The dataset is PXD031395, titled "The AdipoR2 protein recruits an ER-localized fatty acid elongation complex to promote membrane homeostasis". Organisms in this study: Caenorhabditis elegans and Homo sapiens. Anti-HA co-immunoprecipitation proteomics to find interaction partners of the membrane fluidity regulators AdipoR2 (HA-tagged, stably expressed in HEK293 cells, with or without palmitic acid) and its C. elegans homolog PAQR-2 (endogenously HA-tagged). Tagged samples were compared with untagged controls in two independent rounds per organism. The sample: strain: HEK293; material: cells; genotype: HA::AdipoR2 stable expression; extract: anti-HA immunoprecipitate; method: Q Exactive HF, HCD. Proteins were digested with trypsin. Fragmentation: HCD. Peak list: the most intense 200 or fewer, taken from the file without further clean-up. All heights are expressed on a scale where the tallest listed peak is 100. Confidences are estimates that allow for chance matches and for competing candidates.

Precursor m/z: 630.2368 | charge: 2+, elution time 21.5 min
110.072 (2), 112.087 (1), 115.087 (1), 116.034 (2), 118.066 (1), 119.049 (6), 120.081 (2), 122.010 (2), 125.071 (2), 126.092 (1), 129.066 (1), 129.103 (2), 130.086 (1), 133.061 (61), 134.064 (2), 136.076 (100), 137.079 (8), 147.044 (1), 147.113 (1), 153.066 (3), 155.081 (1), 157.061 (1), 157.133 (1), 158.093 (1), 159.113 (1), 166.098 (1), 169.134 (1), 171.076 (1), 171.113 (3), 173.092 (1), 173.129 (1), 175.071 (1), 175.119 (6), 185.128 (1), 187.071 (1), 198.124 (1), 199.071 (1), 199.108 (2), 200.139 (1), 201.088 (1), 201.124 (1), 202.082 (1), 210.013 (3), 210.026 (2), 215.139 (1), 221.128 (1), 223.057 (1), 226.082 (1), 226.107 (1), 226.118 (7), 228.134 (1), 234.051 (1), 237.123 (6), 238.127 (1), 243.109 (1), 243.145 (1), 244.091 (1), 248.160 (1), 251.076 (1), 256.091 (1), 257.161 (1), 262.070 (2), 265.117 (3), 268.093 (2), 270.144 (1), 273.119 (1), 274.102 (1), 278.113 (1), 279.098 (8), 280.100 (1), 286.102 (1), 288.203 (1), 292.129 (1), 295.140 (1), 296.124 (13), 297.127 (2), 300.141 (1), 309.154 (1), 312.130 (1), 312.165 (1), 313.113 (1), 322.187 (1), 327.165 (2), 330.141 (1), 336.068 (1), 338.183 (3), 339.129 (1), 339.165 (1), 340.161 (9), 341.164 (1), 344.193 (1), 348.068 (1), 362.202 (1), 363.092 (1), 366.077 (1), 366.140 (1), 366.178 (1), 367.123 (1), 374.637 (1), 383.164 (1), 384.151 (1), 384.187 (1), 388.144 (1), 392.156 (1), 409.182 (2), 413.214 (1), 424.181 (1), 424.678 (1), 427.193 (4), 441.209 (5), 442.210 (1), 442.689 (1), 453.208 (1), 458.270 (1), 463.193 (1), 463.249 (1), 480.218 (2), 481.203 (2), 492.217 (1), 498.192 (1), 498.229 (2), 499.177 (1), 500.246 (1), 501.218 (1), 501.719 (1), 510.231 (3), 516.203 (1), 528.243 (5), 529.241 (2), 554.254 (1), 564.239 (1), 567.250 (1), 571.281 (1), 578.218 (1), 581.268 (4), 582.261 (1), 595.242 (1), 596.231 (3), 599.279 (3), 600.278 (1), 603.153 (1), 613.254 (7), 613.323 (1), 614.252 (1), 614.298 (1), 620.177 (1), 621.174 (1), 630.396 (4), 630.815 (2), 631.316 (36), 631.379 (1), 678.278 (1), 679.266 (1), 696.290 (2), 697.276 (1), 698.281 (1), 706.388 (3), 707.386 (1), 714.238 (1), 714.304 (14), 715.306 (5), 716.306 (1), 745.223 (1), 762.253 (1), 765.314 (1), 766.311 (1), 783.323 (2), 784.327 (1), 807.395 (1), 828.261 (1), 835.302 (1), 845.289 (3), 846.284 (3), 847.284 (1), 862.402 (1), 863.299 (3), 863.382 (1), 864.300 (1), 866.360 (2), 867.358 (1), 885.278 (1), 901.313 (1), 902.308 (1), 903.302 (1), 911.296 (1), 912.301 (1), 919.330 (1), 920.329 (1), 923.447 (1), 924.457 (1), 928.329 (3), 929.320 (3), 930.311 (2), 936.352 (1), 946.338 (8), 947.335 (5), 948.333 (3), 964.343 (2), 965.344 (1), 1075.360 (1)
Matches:
- TPQNSADC[+45.9877]TYN - firm
Modifications: methylthio (MMTS) blocking on C8 | Monoisotopic mass: 1258.4594 Da | Share of listed intensity explained: 65% | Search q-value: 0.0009 | Measured neutral mass: 1258.459 Da
Annotation:
136.076: imm. Y
133.061: y1
714.304: b7
296.124: y2
340.161: PQN internal
137.079: imm. Y 13C
279.098: y2-NH3
946.338: b9-H2O
226.118: PQ internal
613.254: PQNSAD internal
237.123: TY-CO internal
947.335: b9-H2O 13C
441.209: b4
715.306: b7 13C
528.243: b5
581.268: b6-H2O
427.193: PQNS internal
171.113: a2
863.299: b8
265.117: TY internal
599.279: b6
845.289: b8-H2O
510.231: b5-H2O
948.333: b9-H2O 13C2
116.034: y1-NH3
498.229: PQNSA internal
134.064: y1 13C
297.127: y2 13C
696.290: b7-H2O
199.108: b2
964.343: b9
529.241: b5 13C
327.165: b3
600.278: b6 13C
864.300: b8 13C
388.144: NSAD internal
697.276: b7-NH3
202.082: NS internal
274.102: SAD internal
198.124: PQ-CO internal
341.164: PQN internal 13C
614.252: PQNSAD internal 13C
965.344: b9 13C
309.154: b3-H2O
366.077: DC[+45.9877]T internal
273.119: NSA internal
187.071: AD internal
716.306: b7 13C2
936.352: a9
278.113: y2-H2O
442.210: b4 13C
243.109: QN internal
835.302: a8
413.214: a4
280.100: y2-NH3 13C
238.127: TY-CO internal 13C
424.181: b4-NH3
500.246: a5
571.281: a6
312.130: QNS-H2O internal
256.091: SAD-H2O internal
698.281: b7-NH3 13C
348.068: DC[+45.9877]T-H2O internal
330.141: QNS internal
336.068: ADC[+45.9877] internal